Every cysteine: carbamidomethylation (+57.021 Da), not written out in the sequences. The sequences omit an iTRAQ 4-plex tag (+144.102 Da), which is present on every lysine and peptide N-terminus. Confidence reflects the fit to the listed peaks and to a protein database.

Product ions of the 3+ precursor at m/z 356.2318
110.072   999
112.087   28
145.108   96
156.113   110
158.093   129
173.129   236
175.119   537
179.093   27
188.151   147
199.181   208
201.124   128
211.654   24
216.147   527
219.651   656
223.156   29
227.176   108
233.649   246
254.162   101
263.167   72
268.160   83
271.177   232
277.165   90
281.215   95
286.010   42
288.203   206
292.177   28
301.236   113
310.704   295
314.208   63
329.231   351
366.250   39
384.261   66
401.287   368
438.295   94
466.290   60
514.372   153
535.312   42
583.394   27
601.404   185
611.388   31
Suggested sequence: ALHSLLLR [secure]
Calculated mass: 1065.6780 Da; Precursor mass error: -4.2 ppm; Matched intensity: 78%; Cleavages seen: 7 of 7; Residues the ladder does not order: none
Fragment assignments:
110.072   999 "imm. H"
112.087   28 "imm. R-NH3"
145.108   96 "cleaved tag"
156.113   110 "?"
158.093   129 "y1-NH3"
173.129   236 "int(SL-CO)"
175.119   537 "y1"
179.093   27 "?"
188.151   147 "a1"
199.181   208 "int(LL-CO)"
201.124   128 "int(SL)"
211.654   24 "?"
216.147   527 "b1"
219.651   656 "?"
223.156   29 "?"
227.176   108 "int(LL)"
233.649   246 "b3²⁺"
254.162   101 "?"
263.167   72 "?"
268.160   83 "b4-H2O²⁺"
271.177   232 "y2-NH3"
277.165   90 "b4²⁺"
281.215   95 "?"
286.010   42 "?"
288.203   206 "y2"
292.177   28 "?"
301.236   113 "a2"
310.704   295 "?"
314.208   63 "int(SLL)"
329.231   351 "b2"
366.250   39 "?"
384.261   66 "y3-NH3"
401.287   368 "y3"
438.295   94 "a3"
466.290   60 "b3"
514.372   153 "y4"
535.312   42 "b4-H2O"
583.394   27 "y5-H2O"
601.404   185 "y5"
611.388   31 "?"

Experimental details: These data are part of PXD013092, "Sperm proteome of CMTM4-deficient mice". The sample is from Mus musculus. enzyme=trypsin. The instrument was Q Exactive.